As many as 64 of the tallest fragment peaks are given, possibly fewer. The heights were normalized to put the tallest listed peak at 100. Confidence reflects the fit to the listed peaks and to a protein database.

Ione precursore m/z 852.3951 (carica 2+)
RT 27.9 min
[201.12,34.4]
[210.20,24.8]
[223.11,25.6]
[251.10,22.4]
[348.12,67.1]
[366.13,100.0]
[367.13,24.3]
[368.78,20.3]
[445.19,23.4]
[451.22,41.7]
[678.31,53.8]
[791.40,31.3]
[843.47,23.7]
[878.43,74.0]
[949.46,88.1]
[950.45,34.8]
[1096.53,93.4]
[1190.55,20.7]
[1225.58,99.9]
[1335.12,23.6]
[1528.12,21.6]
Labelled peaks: 678.31 = y_6 | 791.40 = y_7 | 878.43 = y_8 | 949.46 = y_9 | 1096.53 = y_10 | 1225.58 = y_11 | 251.10 = b_2 | 366.13 = b_3 | 348.12 = b_3-H2O | 223.11 = a_2 | 201.12 = int(SL) | 445.19 = int(SDIE)
Best hit: YSDIEFASLNNDSTK
Estimated confidence: very high, 99%
Monoisotopic mass: 1702.7686 Da | Precursor error: +4.1 ppm | Backbone bonds with an ion: 8 of 14

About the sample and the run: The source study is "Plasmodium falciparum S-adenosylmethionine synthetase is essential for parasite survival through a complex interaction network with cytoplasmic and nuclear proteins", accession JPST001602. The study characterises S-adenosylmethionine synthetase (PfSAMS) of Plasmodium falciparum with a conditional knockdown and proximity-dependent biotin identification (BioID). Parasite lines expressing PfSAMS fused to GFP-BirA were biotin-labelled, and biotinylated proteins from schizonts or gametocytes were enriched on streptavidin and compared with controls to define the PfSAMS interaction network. Proteins were digested with trypsin. Fragmentation was carried out by HCD.